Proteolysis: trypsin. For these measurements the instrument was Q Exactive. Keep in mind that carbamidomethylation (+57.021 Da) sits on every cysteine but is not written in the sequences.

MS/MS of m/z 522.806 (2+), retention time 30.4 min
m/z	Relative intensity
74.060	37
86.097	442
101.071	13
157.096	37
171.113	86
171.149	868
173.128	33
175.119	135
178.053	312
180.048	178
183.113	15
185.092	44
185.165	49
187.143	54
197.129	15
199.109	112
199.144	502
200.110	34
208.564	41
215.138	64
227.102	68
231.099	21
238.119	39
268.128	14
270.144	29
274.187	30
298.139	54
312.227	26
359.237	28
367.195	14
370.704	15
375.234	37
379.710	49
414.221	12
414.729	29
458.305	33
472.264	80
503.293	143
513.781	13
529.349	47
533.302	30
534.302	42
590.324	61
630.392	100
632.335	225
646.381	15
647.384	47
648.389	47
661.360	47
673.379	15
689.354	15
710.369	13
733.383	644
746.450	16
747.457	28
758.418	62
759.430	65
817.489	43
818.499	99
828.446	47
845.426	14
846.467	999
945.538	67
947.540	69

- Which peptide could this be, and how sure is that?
    VVITEQTVR, secure, 99%

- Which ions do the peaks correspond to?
  846.467	y7
171.149	a2
733.383	y6
199.144	b2
86.097	L/I immonium
632.335	y5
503.293	y4
175.119	y1
945.538	y8
215.138	internal-IT
187.143	internal-IT-CO
375.234	y3
74.060	T immonium
274.187	y2
414.729	y7-H2O²⁺
312.227	b3
231.099	internal-TE
197.129	internal-IT-H2O
367.195	y6²⁺
101.071	Q immonium
Likely co-fragmented peptide: TPSETAVLAR/2 at m/z 522.79, with b2 199.109, y3 359.237, y4 458.305, y5 529.349, y6 630.392, y7 759.430